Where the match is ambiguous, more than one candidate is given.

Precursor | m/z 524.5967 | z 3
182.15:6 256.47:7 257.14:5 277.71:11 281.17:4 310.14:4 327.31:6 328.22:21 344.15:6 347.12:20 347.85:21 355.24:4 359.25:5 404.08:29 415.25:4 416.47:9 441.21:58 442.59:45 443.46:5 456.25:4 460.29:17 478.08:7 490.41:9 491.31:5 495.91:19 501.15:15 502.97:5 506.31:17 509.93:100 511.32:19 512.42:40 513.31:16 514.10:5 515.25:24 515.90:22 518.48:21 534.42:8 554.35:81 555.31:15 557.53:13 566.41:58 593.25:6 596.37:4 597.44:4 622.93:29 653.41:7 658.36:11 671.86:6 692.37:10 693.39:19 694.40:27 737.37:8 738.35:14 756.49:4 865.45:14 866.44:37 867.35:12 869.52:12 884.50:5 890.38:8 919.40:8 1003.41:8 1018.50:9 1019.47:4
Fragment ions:
y2: 257.14
y3: 328.22
y4: 441.21
y5: 554.35
y5^2+: 277.71
y6: 653.41
y6^2+: 327.31
y9^2+: 490.41
y12^2+: 671.86
b4: 478.08
b5: 593.25
b8: 919.40
b9: 1018.50
b9^2+: 509.93
b10^2+: 566.41
b11^2+: 622.93
b12^2+: 658.36
y3-H2O: 310.14
y8-NH3: 865.45
b10-H2O^2+: 557.53
b8^2+ or b4-H2O: 460.29
y5 M+1: 555.31
b9 M+1: 1019.47
Shortlist:
1) KTTM[Oxidation]DPNDVILATH [99%]
Formula: C66H110N18O24S; Explained intensity: 47%; Bond coverage: 8 of 13; Protein: Beta-1,4-glucuronyltransferase 1 (B4GAT1, O43505); Neutral mass: 1570.768 Da; Peptide ends: one end was not made by the enzyme

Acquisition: The sample was obtained from Homo sapiens. The sample: method: Orbitrap Fusion Lumos, chymotrypsin digest, CID. The peptides result from digestion with chymotrypsin. Fragmentation = CID. Low-resolution MS/MS; allow 0.5 m/z on fragment masses.